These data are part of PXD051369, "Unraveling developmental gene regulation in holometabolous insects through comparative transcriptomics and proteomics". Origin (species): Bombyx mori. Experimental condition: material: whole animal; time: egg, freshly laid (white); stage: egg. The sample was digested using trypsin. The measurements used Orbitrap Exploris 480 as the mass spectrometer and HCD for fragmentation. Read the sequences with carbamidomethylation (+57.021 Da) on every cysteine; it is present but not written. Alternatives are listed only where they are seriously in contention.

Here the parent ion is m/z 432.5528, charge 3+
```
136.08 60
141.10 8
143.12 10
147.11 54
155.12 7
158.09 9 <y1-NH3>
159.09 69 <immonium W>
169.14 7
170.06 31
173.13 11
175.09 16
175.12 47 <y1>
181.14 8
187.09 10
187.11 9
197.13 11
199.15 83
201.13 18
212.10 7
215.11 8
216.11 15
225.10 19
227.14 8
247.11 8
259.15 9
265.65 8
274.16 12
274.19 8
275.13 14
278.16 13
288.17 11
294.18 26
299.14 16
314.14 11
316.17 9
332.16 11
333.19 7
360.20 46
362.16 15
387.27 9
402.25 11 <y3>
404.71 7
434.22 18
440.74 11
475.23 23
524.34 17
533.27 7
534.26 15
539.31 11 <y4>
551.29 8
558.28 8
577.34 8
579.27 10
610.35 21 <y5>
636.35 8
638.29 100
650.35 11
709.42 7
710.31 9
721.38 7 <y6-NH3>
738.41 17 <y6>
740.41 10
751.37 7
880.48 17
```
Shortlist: {"WNAWQAHVQR": "almost certain, 99%"}
Modified residues: none | Theoretical neutral mass: 1294.6319 Da | Mass error: +3.6 ppm | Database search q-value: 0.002 | Organism: Bombyx mori | Observed mass: 1294.637 Da
Another precursor seems to contribute: HHSPVYSVIMK, charge 3, m/z 433.23; its peaks: y1 147.11, b2 275.13, y2 278.16, b3 362.16, b5 558.28, y5 577.34, y6 740.41